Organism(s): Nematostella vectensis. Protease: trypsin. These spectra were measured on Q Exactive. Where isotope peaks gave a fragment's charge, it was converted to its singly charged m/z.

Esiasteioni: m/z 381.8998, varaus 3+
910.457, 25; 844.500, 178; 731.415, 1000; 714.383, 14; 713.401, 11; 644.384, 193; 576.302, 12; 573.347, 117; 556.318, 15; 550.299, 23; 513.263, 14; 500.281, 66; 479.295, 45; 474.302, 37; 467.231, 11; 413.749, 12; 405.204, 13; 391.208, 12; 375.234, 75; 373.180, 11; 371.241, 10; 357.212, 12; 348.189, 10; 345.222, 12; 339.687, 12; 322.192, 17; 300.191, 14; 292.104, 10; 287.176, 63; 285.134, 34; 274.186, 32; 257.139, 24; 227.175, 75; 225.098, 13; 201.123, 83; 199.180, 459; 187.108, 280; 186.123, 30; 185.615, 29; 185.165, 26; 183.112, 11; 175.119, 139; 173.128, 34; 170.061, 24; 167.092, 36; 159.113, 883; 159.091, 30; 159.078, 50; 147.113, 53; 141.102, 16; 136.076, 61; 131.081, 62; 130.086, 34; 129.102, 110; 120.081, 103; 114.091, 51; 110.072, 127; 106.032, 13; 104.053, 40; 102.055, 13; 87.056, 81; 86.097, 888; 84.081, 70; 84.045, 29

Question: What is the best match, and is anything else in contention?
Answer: SVLISAGNVKR
Confidence: 0.99
Runners-up: nothing close

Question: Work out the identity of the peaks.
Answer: imm. K-NH3 (84.081); imm. L/I (86.097); imm. N (87.056); int. SA-CO (131.081); int. SA (159.078); a_2 (159.113); int. IS-CO (173.128); y_1 (175.119); int. IS-H2O (183.112); b_2 (187.108); int. LI-CO (199.180); int. IS (201.123); int. LI (227.175); y_5(2+) (287.176); b_3 (300.191); y_8-H2O(2+) (413.749); y_9(2+) (479.295); y_5-NH3 (556.318); y_5 (573.347); y_6 (644.384); y_7-H2O (713.401); y_7-NH3 (714.383); y_7 (731.415); y_8 (844.500)

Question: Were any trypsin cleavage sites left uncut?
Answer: Missed cleavages: 1; C-terminal to K10.

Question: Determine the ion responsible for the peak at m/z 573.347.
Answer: The signal at m/z 573.347 is annotated y_5: the last 5 residues (GNVKR), charge 1+.

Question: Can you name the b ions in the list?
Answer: b2 and b3.